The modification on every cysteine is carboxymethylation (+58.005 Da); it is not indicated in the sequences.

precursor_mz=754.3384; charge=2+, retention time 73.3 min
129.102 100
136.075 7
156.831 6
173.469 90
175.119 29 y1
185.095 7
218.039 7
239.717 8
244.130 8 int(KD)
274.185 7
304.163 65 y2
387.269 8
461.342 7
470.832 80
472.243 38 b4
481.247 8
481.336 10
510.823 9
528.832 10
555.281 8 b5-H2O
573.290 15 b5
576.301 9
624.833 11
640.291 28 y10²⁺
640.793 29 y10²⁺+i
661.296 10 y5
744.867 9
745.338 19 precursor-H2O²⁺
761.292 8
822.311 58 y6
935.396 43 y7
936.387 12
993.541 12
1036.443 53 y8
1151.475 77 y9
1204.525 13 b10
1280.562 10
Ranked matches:
  [+27.9949]-SIKDTICNQDER	0.85
Modifications: formylation on the N-terminus; Formula: C59H98N18O26S; Calculated monoisotopic mass: 1506.6620 Da; Explained intensity: 53%; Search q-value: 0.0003; Protein: Coronin-1C (CORO1C, Q9ULV4); Position in protein: 450-461; Taxon: Homo sapiens; Observed mass: 1506.662 Da

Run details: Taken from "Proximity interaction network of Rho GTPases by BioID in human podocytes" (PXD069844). Biological source: Homo sapiens. The sample: material: immortalized podocytes, streptavidin pulldown; treatment: BioID bait Rac1; genotype: wild type. The protein sample was treated with trypsin for digestion. The instrument used was Orbitrap Fusion.